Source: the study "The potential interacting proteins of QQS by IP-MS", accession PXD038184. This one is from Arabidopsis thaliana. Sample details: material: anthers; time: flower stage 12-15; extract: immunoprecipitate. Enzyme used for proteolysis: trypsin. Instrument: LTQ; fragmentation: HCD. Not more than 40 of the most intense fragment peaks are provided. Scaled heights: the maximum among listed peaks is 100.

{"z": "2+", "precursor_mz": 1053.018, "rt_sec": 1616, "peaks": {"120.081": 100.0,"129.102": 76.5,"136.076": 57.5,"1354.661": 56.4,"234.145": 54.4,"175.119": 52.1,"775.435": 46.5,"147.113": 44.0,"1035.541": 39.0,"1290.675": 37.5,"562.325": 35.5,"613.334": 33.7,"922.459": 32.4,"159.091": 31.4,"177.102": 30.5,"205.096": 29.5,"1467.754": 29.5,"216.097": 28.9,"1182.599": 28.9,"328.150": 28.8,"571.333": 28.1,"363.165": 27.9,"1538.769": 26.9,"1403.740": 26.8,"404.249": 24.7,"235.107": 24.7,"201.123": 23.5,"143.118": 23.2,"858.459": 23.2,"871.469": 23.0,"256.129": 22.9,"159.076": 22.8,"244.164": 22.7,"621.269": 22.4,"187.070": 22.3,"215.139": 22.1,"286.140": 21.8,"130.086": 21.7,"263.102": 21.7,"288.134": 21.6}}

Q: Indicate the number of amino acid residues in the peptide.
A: 20 residues in total.

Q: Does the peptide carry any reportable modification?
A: Yes, this peptide has carbamidomethylation on D8 and oxidation on M11.

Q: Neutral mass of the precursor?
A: The neutral mass is 2104.021 Da, from (m/z − 1.00728) × 2.

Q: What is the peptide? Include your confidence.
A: GFTNFALD[+57.0215]FLM[+15.9949]GGVSAAVSK
How sure: 90%

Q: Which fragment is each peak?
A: {"imm. F": 120.081, "y1-H2O": 129.102, "y13": 1354.661, "y2": 234.145, "y9": 775.435, "y1": 147.113, "y11": 1035.541, "y6": 562.325, "y10": 922.459, "a2": 177.102, "b2": 205.096, "y14": 1467.754, "int TN": 216.097, "y12": 1182.599, "int FTN": 363.165, "y15": 1538.769, "y14-CH4SO": 1403.740, "y4": 404.249, "y10-CH4SO": 858.459, "int SA": 159.076, "b6-NH3": 621.269, "int LD[+57.0215]": 286.140, "y1-NH3": 130.086, "b3-H2O": 288.134}

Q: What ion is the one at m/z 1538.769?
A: The peak at m/z 1538.769 is assigned to y15, which represents the last 15 residues (ALDFLMGGVSAAVSK), charge 1+.